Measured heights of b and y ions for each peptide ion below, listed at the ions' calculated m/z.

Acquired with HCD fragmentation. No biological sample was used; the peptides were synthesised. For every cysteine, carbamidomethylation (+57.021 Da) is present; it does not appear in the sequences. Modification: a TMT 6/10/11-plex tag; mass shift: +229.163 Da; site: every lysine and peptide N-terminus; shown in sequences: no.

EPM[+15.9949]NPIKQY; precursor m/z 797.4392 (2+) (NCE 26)
310.140 → 2 = y2
359.213 → 100 = b1
456.266 → 3 = b2
603.301 → 3 = b3
618.336 → 39 = y8 2+
642.873 → 33 = b7 2+
667.398 → 21 = y3
706.902 → 41 = b8 2+
717.344 → 13 = b4
877.534 → 40 = y5
927.481 → 7 = b6
991.577 → 17 = y6
1235.666 → 69 = y8

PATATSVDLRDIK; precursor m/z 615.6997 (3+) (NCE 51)
327.223 → 5 = b1
376.276 → 100 = y1
380.748 → 6 = y4 2+
398.260 → 53 = b2
437.290 → 62 = y5 2+
489.360 → 72 = y2
499.308 → 62 = b3
570.345 → 35 = b4
604.387 → 44 = y3
671.393 → 21 = b5
758.425 → 15 = b6
873.572 → 11 = y5
972.520 → 9 = b8

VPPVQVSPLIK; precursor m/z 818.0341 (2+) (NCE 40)
329.239 → 100 = b1
376.276 → 78 = y1
426.291 → 9 = b2
489.360 → 38 = y2
602.444 → 9 = y3
605.392 → 2 = y9 2+
622.413 → 6 = b4
653.918 → 44 = y10 2+
699.497 → 97 = y4
750.471 → 7 = b5
786.529 → 62 = y5
849.540 → 3 = b6
885.597 → 19 = y6
936.572 → 3 = b7
1013.656 → 10 = y7
1112.724 → 4 = y8
1209.777 → 6 = y9
1306.830 → 12 = y10

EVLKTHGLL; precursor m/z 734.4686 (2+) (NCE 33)
359.213 → 41 = b1
439.266 → 15 = y4
458.281 → 27 = b2
464.815 → 15 = b4 2+
515.339 → 17 = b5 2+
540.314 → 10 = y5
571.365 → 19 = b3
583.869 → 88 = b6 2+
612.379 → 90 = b7 2+
668.921 → 100 = b8 2+
897.572 → 14 = y6
928.623 → 11 = b4
1029.671 → 4 = b5
1109.724 → 11 = y8

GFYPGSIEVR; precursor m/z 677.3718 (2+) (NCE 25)
175.119 → 24 = y1
274.187 → 100 = y2
287.192 → 6 = b1
434.260 → 12 = b2
597.323 → 28 = b3
751.398 → 2 = b5
757.420 → 17 = y7
838.430 → 5 = b6
920.484 → 6 = y8
951.514 → 6 = b7
1067.552 → 3 = y9
1080.556 → 41 = b8
1179.625 → 6 = b9

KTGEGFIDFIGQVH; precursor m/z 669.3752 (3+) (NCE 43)
156.077 → 100 = y1
255.145 → 12 = y2
294.218 → 2 = b1 2+
344.742 → 2 = b2 2+
373.252 → 2 = b3 2+
437.774 → 9 = b4 2+
440.225 → 2 = y4
466.284 → 11 = b5 2+
539.818 → 18 = b6 2+
587.428 → 3 = b1
596.361 → 6 = b7 2+
653.874 → 68 = b8 2+
727.408 → 5 = b9 2+
874.540 → 1 = b4
931.561 → 2 = b5
1078.630 → 3 = b6
1306.741 → 3 = b8

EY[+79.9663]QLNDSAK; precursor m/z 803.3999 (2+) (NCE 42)
359.213 → 68 = b1
376.276 → 89 = y1
447.313 → 30 = y2
534.345 → 100 = y3
602.242 → 37 = b2
649.372 → 21 = y4
730.301 → 45 = b3
763.415 → 77 = y5
843.385 → 17 = b4
876.499 → 13 = y6
957.428 → 16 = b5
1004.557 → 5 = y7
1072.455 → 27 = b6